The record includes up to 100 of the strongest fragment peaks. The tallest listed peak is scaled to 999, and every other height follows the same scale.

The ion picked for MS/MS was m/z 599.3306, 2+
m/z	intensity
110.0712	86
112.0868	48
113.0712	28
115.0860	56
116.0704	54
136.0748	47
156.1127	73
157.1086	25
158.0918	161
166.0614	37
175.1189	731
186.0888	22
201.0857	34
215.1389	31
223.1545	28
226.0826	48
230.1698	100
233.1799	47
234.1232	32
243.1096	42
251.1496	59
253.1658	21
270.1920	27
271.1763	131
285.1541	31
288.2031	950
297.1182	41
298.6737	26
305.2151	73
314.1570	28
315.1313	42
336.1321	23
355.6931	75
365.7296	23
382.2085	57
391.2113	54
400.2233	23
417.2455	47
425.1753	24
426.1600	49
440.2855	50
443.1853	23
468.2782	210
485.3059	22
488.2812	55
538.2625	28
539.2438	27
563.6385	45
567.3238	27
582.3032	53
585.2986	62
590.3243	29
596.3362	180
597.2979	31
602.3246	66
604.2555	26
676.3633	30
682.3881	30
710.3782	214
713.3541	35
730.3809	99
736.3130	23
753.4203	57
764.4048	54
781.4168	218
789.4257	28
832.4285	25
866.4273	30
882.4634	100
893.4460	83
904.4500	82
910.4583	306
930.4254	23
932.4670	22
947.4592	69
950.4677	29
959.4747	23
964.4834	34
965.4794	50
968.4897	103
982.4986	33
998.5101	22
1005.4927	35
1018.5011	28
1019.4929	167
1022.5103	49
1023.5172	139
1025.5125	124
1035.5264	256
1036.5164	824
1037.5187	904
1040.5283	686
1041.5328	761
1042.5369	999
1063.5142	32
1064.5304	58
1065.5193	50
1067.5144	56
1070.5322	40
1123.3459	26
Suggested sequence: [TMTpro]-YQNAELR (prob. 99%)
Elemental formula: C46[13C]7H85N13[15N]2O16
Calculated mass: 1196.6474 Da
Share of listed intensity explained: 35%
Cleavages seen: 6 of 6
Protein: AMP deaminase 2 (AMPD2, Q01433)
Ions assigned:
imm R-NH3: 112.0868
imm Y: 136.0748
y1-H2O: 157.1086
y1-NH3: 158.0918
y1: 175.1189
y2-H2O: 270.1920
y2-NH3: 271.1763
y2: 288.2031
internal NAE-H2O: 297.1182
whole tag: 305.2151
internal NAE: 315.1313
y3-NH3: 400.2233
y3: 417.2455
a1: 440.2855
internal QNAE: 443.1853
b1: 468.2782
y4: 488.2812
y5-NH3: 585.2986
p-H2O²⁺: 590.3243
b2: 596.3362
y5: 602.3246
a3: 682.3881
b3: 710.3782
y6-NH3: 713.3541
y6: 730.3809
a4: 753.4203
b4: 781.4168
a5: 882.4634
b5: 910.4583

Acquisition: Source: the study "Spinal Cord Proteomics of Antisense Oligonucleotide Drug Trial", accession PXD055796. The sample was taken from Homo sapiens. Sample conditions: run type: fraction series; material: spinal cord tissue; extract: high-pH reversed-phase peptide fraction; fraction: 55. Cleavage enzyme: trypsin. Acquired on Orbitrap Astral with HCD.